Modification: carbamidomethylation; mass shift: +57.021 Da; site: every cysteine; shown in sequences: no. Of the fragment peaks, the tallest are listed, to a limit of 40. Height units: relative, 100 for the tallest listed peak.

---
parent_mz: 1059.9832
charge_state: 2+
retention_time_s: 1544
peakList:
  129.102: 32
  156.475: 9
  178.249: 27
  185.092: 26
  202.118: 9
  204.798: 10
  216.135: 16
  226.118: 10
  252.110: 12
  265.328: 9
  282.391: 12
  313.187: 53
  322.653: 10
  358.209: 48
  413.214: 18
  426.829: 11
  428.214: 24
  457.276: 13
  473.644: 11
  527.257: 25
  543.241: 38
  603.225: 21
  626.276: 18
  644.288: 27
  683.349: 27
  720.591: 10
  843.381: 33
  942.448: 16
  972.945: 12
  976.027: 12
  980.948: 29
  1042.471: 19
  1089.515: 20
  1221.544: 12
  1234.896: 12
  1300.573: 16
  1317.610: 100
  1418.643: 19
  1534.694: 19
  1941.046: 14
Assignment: SAPSKDDTPMFVCGVNHEK (confidence 0.99)
Chemical formula: C89H139N25O31S2
Calculated monoisotopic mass: 2117.9510 Da
Explained intensity: 53%
Cleavage: one end was not made by the enzyme
Stretches of unproven order: S1-A2, P3-T8, P9-M10, G14-V15, H17-K19
Interpreted peaks: 413.214 y3 +HEK, 527.257 y4 +N, 683.349 y6 +GV, 843.381 y7 +C, 942.448 y8 +V, 1089.515 y9 +F, 1317.610 y11 +PM, 980.948 y17++, 129.102 y1-H2O, 1300.573 y11-NH3, 313.187 internal PSK, 428.214 internal PSKD, 543.241 internal PSKDD, 644.288 internal PSKDDT

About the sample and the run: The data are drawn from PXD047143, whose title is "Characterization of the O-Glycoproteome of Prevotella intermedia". This one is from Prevotella intermedia ATCC 25611 = DSM 20706. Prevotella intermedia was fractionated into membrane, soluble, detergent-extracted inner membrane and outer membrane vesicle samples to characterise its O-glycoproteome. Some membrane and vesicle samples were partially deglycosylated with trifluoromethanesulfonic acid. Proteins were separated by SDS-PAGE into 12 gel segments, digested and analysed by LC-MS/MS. The sample: strain: ATCC 25611. The protease here was trypsin. Note that the instrument was Orbitrap Fusion Lumos.